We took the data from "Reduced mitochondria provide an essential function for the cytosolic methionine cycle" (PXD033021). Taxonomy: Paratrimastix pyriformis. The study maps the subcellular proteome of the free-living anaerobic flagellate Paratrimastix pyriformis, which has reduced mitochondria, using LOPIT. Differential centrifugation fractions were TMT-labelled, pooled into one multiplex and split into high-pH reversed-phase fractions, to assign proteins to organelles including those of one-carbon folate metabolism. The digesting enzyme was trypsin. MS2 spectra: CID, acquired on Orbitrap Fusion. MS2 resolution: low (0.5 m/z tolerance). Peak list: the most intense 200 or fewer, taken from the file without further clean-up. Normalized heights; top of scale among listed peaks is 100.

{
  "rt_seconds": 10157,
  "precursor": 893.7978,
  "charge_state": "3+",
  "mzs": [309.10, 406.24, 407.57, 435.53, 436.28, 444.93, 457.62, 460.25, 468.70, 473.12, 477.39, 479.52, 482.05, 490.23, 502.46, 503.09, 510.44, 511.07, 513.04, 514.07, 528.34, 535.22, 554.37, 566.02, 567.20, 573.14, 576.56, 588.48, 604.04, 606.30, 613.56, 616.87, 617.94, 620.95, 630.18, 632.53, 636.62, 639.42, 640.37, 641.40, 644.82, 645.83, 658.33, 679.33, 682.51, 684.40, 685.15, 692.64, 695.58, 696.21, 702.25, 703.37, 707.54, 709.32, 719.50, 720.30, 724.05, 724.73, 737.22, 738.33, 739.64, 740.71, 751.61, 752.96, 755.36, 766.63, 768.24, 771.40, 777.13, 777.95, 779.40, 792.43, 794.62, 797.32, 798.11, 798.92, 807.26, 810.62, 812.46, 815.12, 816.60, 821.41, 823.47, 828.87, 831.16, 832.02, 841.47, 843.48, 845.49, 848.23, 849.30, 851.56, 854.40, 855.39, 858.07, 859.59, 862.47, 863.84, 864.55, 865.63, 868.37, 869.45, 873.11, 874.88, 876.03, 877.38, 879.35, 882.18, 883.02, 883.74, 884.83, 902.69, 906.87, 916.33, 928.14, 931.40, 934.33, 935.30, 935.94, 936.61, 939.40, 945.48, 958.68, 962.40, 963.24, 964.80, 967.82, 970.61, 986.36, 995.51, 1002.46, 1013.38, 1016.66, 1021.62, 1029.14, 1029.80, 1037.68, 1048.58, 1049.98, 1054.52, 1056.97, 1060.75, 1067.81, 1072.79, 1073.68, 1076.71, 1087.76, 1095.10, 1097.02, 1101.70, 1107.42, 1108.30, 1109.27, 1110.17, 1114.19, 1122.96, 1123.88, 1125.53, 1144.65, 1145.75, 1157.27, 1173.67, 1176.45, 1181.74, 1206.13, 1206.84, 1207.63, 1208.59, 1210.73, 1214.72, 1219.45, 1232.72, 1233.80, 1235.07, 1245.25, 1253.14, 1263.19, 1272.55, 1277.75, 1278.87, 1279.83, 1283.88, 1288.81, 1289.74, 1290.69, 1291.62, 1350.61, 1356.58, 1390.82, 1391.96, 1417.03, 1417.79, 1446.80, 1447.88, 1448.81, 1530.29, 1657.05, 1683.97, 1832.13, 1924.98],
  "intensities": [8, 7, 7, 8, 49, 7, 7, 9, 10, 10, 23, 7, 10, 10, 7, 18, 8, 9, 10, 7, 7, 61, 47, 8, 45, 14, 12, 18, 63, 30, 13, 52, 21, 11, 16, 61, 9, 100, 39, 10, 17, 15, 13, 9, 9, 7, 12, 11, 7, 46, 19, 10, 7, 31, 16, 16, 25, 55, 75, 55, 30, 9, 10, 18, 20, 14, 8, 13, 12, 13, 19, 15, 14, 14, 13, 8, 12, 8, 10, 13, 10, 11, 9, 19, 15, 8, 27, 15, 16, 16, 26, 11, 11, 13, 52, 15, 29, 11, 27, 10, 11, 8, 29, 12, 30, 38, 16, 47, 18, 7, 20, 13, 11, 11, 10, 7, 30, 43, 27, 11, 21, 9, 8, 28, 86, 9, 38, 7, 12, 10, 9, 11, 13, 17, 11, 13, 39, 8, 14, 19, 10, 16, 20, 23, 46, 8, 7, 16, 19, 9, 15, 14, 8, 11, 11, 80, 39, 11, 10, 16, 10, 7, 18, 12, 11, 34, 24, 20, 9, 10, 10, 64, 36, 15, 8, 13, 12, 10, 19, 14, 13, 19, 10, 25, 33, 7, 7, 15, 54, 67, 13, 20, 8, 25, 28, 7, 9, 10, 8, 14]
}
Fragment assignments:
436.28 y3+
535.22 y4+
604.04 b8++
606.30 y5+
616.87 y11++
719.50 y6+
724.73 b11++
737.22 y14++
816.60 b13++
873.11 b14++
1037.68 b17++
1048.58 y9+
1122.96 b19++
1232.72 y11+
1233.80 y11+ isotope
1277.75 b9+
1278.87 b9+ isotope
1289.74 y12+
1390.82 b10+
1447.88 b11+
1448.81 b11+ isotope
1832.13 b15+
Top hit: [TMT6plex]-YEDELLDVALGPSLSELAVTC[Carbamidomethyl]R (prob. 0.99)
Monoisotopic mass: 2678.3676 Da
Precursor error: +1.5 ppm
Intensity explained: 22%
Bond coverage: 11 of 21
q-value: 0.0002
From protein: Uncharacterized protein (PAPYR_1460, A0ABQ8URN7)
Species: Paratrimastix pyriformis